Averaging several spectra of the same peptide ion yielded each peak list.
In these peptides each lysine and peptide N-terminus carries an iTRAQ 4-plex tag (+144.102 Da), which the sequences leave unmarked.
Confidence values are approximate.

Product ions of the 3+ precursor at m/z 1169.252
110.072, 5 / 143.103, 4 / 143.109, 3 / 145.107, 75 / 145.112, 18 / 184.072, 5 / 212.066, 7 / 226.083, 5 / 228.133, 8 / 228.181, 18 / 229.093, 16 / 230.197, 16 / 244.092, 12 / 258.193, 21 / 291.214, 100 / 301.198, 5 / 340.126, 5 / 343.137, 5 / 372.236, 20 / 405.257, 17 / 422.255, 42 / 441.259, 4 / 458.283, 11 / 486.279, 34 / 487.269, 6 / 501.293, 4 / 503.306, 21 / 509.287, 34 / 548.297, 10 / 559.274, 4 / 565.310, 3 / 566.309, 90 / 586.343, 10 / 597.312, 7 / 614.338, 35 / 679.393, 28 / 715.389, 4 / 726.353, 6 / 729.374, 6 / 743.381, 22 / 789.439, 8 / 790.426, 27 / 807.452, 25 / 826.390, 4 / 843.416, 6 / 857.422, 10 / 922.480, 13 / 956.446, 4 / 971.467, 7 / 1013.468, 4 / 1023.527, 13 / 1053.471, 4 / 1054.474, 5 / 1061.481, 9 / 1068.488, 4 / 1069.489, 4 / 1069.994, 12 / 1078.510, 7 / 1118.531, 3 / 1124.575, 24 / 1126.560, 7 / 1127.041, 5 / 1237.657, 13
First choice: INNQENNNNNNNKNNNIITTDQIGSMK 0.99
Formula: C133[13C]9H237N46[15N]3O52S; Calculated mass: 3504.7341 Da; Share of listed intensity explained: 81%; Cleavages seen: 18 of 26
Labelled peaks: whole tag = 145.107 | int EN-H2O = 226.083 | int NI = 228.133 | int NN = 229.093 | a1 = 230.197 | int EN = 244.092 | b1 = 258.193 | y1 = 291.214 | int NNN = 343.137 | b2 = 372.236 | y2 = 422.255 | a3 = 458.283 | b3 = 486.279 | int NNK = 501.293 | y3 = 509.287 | y4-H2O = 548.297 | y4 = 566.309 | a4 = 586.343 | b4-NH3 = 597.312 | b4 = 614.338 | y5 = 679.393 | a5 = 715.389 | b5-NH3 = 726.353 | b5 = 743.381 | y6-H2O = 789.439 | y6-NH3 = 790.426 | y6 = 807.452 | b6 = 857.422 | y7 = 922.480 | b7 = 971.467 | y8 = 1023.527 | b8-NH3 = 1068.488 | b8-NH3 13C = 1069.489 | b16-NH3++ = 1069.994 | b16++ = 1078.510 | y9 = 1124.575 | y10 = 1237.657

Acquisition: Material from Plasmodium falciparum was analysed. Fragmentation: HCD.